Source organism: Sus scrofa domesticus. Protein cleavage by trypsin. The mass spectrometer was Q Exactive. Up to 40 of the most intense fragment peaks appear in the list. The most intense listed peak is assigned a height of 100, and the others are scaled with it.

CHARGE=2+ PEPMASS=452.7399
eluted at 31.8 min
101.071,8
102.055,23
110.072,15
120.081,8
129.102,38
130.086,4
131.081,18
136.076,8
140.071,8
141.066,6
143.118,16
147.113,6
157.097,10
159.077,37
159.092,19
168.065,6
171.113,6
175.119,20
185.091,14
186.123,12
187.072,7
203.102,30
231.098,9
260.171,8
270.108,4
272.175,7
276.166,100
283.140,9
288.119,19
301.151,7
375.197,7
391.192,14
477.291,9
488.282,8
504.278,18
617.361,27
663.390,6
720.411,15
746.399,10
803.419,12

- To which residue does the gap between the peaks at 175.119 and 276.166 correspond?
  The step is 101.047; threonine (T) has residue mass 101.048 and matches it.

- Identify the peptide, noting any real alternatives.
  TGELLDTR
Confidence: firm, 99%

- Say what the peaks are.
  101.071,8 [unassigned]
102.055,23 [imm. E]
110.072,15 [unassigned]
120.081,8 [unassigned]
129.102,38 [unassigned]
130.086,4 [unassigned]
131.081,18 [a2]
136.076,8 [unassigned]
140.071,8 [unassigned]
141.066,6 [b2-H2O]
143.118,16 [unassigned]
147.113,6 [unassigned]
157.097,10 [unassigned]
159.077,37 [b2]
159.092,19 [unassigned]
168.065,6 [unassigned]
171.113,6 [unassigned]
175.119,20 [y1]
185.091,14 [unassigned]
186.123,12 [unassigned]
187.072,7 [int. GE]
203.102,30 [unassigned]
231.098,9 [unassigned]
260.171,8 [unassigned]
270.108,4 [b3-H2O]
272.175,7 [unassigned]
276.166,100 [y2]
283.140,9 [unassigned]
288.119,19 [b3]
301.151,7 [unassigned]
375.197,7 [unassigned]
391.192,14 [y3]
477.291,9 [unassigned]
488.282,8 [unassigned]
504.278,18 [y4]
617.361,27 [y5]
663.390,6 [unassigned]
720.411,15 [unassigned]
746.399,10 [y6]
803.419,12 [y7]

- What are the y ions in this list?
  y1, y2, y3, y4, y5, y6 and y7.

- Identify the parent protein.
  FAM3 metabolism regulating signaling molecule C (FAM3C, A0A8D1VZS5), residues 113 to 120 (not unique: other genes encoding it, 4).

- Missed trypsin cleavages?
  No, none.

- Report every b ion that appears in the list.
  b2 and b3.